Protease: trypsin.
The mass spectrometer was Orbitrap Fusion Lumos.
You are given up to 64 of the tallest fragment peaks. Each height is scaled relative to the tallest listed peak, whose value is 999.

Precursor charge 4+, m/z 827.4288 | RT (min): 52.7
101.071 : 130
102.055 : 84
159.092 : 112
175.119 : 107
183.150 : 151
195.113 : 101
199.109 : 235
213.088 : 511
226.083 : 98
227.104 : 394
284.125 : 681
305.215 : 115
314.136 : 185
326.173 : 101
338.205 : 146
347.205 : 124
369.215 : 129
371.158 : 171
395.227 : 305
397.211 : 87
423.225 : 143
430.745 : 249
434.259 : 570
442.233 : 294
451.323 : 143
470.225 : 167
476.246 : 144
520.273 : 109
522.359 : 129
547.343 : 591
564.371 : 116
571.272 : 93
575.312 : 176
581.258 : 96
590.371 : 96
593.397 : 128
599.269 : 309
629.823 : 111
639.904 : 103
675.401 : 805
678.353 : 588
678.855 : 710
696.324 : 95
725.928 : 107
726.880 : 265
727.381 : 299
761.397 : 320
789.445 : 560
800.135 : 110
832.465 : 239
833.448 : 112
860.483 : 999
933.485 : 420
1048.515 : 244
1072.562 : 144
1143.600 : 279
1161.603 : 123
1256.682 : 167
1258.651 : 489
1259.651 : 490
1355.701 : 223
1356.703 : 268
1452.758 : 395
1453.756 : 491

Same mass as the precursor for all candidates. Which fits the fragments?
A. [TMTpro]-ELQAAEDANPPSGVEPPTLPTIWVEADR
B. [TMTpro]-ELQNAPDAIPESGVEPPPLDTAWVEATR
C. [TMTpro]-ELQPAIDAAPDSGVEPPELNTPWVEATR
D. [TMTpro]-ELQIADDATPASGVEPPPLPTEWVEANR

Choice B, [TMTpro]-ELQNAPDAIPESGVEPPPLDTAWVEATR. The b and y ion matches total 4 for A, 22 for B, 8 for C and 4 for D.

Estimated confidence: 99%
Labelled peaks:
101.071	imm Q
102.055	imm E
159.092	imm W
175.119	y1
195.113	int. PP
199.109	int. PE-CO
213.088	int. PD
227.104	int. PE
284.125	int. APD
305.215	tag ion
314.136	int. PES
326.173	int. VEP
347.205	y3
371.158	int. PESG
397.211	int. PDAI
423.225	int. VEPP
434.259	b1
470.225	int. PESGV
476.246	y4
547.343	b2
575.312	y5
599.269	int. PESGVE
629.823	y11++
675.401	b3
678.353	y12++
678.855	y12++ isotope
726.880	y13++
727.381	y13++ isotope
761.397	y6
789.445	b4
860.483	b5
933.485	y8
1048.515	y9
1072.562	b7
1143.600	b8
1161.603	y10
1256.682	b9
1258.651	y11
1259.651	y11 isotope
1355.701	y12
1356.703	y12 isotope
1452.758	y13
1453.756	y13 isotope